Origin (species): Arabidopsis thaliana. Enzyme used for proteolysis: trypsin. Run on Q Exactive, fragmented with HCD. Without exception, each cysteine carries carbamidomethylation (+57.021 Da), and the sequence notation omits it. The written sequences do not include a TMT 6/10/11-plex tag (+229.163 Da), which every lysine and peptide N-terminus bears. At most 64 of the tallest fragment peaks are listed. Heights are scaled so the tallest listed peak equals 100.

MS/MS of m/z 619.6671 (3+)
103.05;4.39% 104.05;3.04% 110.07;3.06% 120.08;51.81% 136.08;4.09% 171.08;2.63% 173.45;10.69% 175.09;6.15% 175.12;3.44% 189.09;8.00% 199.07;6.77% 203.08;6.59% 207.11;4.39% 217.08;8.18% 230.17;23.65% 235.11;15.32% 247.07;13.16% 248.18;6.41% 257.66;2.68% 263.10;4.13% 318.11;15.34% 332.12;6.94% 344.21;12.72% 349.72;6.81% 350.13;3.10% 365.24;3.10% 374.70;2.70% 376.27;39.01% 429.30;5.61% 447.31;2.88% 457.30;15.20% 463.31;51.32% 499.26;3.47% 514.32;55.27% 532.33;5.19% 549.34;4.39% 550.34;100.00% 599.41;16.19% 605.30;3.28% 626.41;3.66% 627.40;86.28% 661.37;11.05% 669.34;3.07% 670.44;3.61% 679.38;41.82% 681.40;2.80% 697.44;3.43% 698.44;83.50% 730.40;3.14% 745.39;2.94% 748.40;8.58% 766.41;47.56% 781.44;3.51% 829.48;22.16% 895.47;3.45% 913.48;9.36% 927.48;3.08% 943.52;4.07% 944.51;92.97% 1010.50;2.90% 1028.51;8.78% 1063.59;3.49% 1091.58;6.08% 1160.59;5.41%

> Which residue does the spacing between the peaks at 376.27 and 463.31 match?
Difference 87.04, in line with serine (S) (residue mass 87.03).

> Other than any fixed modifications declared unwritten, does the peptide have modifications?
Nope.

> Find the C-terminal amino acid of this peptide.
K = lysine.

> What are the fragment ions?
104.05 (immonium M) | 120.08 (immonium F) | 175.09 (internal AM-CO) | 203.08 (internal AM) | 207.11 (internal FS-CO) | 230.17 (intact tag) | 235.11 (internal FS) | 247.07 (internal MD) | 263.10 (internal DF) | 318.11 (internal AMD) | 332.12 (internal DFS-H2O) | 344.21 (b1) | 350.13 (internal DFS) | 374.70 (y5-H2O++) | 376.27 (y1) | 429.30 (a2) | 457.30 (b2) | 463.31 (y2) | 514.32 (b3) | 532.33 (y3-H2O) | 550.34 (y3) | 599.41 (a4) | 627.40 (b4) | 661.37 (y4-H2O) | 670.44 (a5) | 679.38 (y4) | 698.44 (b5) | 748.40 (y5-H2O) | 766.41 (y5) | 829.48 (b6) | 895.47 (y6-H2O) | 913.48 (y6) | 927.48 (b7-NH3) | 944.51 (b7) | 1010.50 (y7-H2O) | 1028.51 (y7) | 1091.58 (b8) | 1160.59 (b9-H2O)

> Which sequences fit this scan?
NIGIAMDFSESSK
Probability correct: 99%